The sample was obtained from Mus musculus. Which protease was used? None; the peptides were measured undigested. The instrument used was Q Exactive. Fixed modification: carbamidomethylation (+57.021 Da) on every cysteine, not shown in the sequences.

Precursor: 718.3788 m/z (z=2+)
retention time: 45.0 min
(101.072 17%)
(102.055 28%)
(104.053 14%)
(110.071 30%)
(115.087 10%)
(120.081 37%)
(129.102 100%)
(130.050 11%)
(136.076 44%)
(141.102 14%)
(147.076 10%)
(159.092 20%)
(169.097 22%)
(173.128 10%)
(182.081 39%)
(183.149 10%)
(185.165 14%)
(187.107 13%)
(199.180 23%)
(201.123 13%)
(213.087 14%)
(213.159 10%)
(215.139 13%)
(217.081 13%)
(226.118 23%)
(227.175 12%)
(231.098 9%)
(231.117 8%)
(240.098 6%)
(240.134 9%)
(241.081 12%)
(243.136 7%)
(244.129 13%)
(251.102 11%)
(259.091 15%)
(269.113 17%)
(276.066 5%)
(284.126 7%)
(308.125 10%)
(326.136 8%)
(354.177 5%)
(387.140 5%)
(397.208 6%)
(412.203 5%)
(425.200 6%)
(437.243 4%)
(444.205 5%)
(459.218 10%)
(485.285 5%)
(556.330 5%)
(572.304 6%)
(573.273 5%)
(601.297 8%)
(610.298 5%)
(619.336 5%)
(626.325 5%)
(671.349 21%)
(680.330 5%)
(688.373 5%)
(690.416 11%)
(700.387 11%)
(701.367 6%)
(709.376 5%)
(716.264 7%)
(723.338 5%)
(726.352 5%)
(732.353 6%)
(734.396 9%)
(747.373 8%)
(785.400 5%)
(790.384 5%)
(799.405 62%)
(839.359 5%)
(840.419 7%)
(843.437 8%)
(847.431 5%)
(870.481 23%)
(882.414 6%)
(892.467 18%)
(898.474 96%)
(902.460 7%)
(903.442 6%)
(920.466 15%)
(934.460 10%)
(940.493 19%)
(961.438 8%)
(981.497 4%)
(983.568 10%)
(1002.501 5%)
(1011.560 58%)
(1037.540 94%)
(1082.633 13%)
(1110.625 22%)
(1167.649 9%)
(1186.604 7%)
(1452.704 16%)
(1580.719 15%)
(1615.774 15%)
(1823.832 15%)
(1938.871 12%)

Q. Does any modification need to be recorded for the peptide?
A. Modifications to report: none.

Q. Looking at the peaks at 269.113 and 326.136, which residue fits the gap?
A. The gap comes to 57.023. The residue that fits is glycine (G), residue mass 57.021.

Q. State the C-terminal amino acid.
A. Tyrosine, i.e. Y.

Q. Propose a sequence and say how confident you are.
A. RQTVADQVLVGSY
Confidence in the match: 0.99

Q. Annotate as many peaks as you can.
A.
- 101.072: imm. Q
- 136.076: imm. Y
- 182.081: y1
- 226.118: internal VGS-H2O
- 244.129: internal VGS
- 251.102: y2-H2O
- 269.113: y2
- 308.125: y3-H2O
- 326.136: y3
- 425.200: y4
- 485.285: b4
- 671.349: b6
- 709.376: precursor-H2O++
- 799.405: b7
- 870.481: a8
- 898.474: b8
- 934.460: y9-NH3
- 983.568: a9
- 1011.560: b9
- 1082.633: a10
- 1110.625: b10
- 1167.649: b11